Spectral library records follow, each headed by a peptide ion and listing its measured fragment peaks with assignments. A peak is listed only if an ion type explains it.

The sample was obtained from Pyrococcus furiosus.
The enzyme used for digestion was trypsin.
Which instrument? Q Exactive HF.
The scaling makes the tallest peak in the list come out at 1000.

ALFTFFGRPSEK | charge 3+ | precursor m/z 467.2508
{120.081, 1000} [immonium F]
{129.103, 277} [y(1)-H2O]
{130.087, 62} [y(1)-NH3]
{147.113, 127} [y(1)]
{157.134, 565} [a(2)]
{221.129, 385} [int FT-CO]
{231.113, 105} [int FT-H2O]
{249.123, 109} [int FT]
{410.716, 38} [y(7)++]
{484.253, 54} [y(8)++]
{608.305, 35} [y(10)++]
{673.362, 148} [y(6)]
{820.430, 213} [y(7)]
{967.494, 146} [y(8)]
{1068.550, 40} [y(9)]
Reliability: near certain

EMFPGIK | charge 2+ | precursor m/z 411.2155
{120.081, 1000} [immonium F]
{129.103, 87} [y(1)-H2O]
{130.088, 77} [y(1)-NH3]
{147.113, 147} [y(1)]
{155.082, 242} [int PG]
{207.640, 62} [y(4)++]
{217.134, 12} [int FP-CO]
{233.095, 89} [a(2)]
{243.080, 26} [b(2)-H2O]
{245.128, 12} [int FP]
{260.197, 73} [y(2)]
{261.091, 14} [b(2)]
{302.150, 56} [int FPG]
{317.219, 164} [y(3)]
{414.272, 525} [y(4)]
{561.341, 118} [y(5)]
Reliability: near certain

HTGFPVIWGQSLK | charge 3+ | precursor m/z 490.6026
{110.072, 424} [immonium H]
{120.081, 261} [immonium F]
{129.102, 113} [y(1)-H2O]
{147.113, 100} [y(1)]
{159.092, 437} [immonium W]
{239.114, 142} [b(2)]
{443.204, 1000} [b(4)]
{532.310, 419} [y(5)]
{621.321, 88} [b(6)-H2O]
{639.331, 274} [b(6)]
{718.388, 426} [y(6)]
Reliability: near certain

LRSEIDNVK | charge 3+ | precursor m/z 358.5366
{112.087, 90} [immonium R-NH3]
{129.102, 521} [y(1)-H2O]
{130.086, 289} [y(1)-NH3]
{147.113, 491} [y(1)]
{230.077, 633} [int DN]
{243.637, 46} [b(4)++]
{246.181, 212} [y(2)]
{253.165, 419} [b(2)-NH3]
{270.193, 181} [b(2)]
{329.229, 62} [a(3)]
{360.223, 202} [y(3)]
{373.181, 57} [int RSE]
{458.273, 583} [a(4)]
{475.251, 568} [y(4)]
{486.267, 1000} [b(4)]
Reliability: near certain

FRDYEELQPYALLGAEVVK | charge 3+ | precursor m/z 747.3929
{136.076, 178} [immonium Y]
{233.128, 751} [int PY-CO]
{242.150, 107} [int LQ]
{246.182, 145} [y(2)]
{258.107, 181} [int GAE]
{261.124, 547} [int PY]
{332.161, 573} [int PYA]
{345.248, 102} [y(3)]
{357.174, 207} [int GAEV]
{371.193, 110} [int ELQ]
{419.201, 108} [b(3)]
{602.346, 546} [y(6)]
{711.305, 146} [b(5)]
{715.437, 435} [y(7)]
{812.356, 178} [a(6)]
{828.521, 122} [y(8)]
{840.350, 1000} [b(6)]
{899.547, 183} [y(9)]
{953.424, 430} [b(7)]
{1053.497, 258} [a(8)]
{1081.502, 774} [b(8)]
{1159.653, 618} [y(11)]
Reliability: near certain